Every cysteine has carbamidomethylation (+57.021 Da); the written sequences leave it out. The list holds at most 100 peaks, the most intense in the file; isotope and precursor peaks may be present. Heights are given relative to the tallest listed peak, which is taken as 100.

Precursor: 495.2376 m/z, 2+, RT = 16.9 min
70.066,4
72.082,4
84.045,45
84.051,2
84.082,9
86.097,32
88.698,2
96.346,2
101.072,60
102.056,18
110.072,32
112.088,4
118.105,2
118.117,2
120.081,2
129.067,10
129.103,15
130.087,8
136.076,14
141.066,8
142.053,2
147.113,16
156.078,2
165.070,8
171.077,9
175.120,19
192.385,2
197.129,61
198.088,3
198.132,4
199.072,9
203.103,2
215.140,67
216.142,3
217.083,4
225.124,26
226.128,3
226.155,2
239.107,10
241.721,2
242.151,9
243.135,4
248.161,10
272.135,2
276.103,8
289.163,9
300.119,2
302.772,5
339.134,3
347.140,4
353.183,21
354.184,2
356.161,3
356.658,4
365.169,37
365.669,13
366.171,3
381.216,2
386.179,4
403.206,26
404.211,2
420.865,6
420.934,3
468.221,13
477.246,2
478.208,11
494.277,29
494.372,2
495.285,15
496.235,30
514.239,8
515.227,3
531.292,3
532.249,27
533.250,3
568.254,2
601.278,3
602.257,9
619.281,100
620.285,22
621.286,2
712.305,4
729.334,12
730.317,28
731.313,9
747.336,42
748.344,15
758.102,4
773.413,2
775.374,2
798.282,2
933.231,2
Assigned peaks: 175.120 y1, 289.163 y2, 403.206 y3, 532.249 y4, 619.281 y5, 747.336 y6, 243.135 b2, 272.135 y2-NH3, 386.179 y3-NH3, 514.239 y4-H2O, 515.227 y4-NH3, 602.257 y5-NH3, 729.334 y6-H2O, 730.317 y6-NH3, 365.169 y6-H2O++, 225.124 b2-H2O, 353.183 b3-H2O, 102.056 a1, 215.140 a2, 199.072 internal SE-H2O, 217.083 internal SE, 242.151 internal LQ, 84.045 immonium E-H2O, 86.097 immonium L/I, 101.072 immonium Q, 112.088 immonium R-NH3, 216.142 a2 13C, 226.128 b2-H2O 13C, 354.184 b3-H2O 13C, 365.669 y6-H2O++ 13C, 366.171 y6-H2O++ 13C2, 404.211 y3 13C, 533.250 y4 13C, 620.285 y5 13C, 621.286 y5 13C2, 748.344 y6 13C
Peptide matches: {"ELQSENNR": 0.99}
PTMs: none
Chemical formula: C38H64N14O17
Mass error: +3.3 ppm
Matched intensity: 62%
Bonds covered: 6 of 7
From protein: Carbonic anhydrase (CAH7, Q9VH26)
Protein positions: 260-267
Organism: Drosophila melanogaster
Residues whose order the peaks leave open: E1-L2

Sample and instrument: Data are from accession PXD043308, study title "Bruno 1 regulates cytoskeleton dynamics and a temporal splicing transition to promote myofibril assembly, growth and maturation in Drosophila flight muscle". organism=Drosophila melanogaster. Sample conditions: material: flight muscle. Cleaved with trypsin. The peptide ions were fragmented by HCD; the mass spectrometer was Q Exactive HF.